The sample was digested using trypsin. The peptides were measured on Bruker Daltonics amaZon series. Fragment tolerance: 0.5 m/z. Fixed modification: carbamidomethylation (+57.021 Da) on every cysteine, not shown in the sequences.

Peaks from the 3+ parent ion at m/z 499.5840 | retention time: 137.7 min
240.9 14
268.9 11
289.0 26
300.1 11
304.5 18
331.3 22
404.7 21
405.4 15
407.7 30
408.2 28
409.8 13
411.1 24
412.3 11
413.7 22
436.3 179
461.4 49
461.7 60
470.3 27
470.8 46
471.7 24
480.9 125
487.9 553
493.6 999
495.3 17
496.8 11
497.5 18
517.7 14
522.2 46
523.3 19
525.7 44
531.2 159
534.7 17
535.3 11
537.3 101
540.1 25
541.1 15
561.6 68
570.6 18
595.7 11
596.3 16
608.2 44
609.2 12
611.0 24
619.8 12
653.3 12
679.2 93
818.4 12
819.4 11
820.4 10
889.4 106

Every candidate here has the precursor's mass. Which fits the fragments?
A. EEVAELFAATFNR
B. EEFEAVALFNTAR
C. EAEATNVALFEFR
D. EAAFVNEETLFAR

Answer: A, EEVAELFAATFNR.

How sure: 99%
Ions assigned: 289.0 y2; 331.3 y6-H2O++; 404.7 y7-H2O++; 411.1 b4-H2O; 413.7 y7++; 436.3 y3; 461.4 y8-H2O++; 470.3 y8++; 480.9 b9++; 493.6 prec-H2O+++; 522.2 b10-H2O++; 525.7 y9-H2O++; 531.2 b10++; 537.3 y4; 540.1 b5-H2O; 608.2 y5; 609.2 y5 isotope; 679.2 y6; 889.4 b8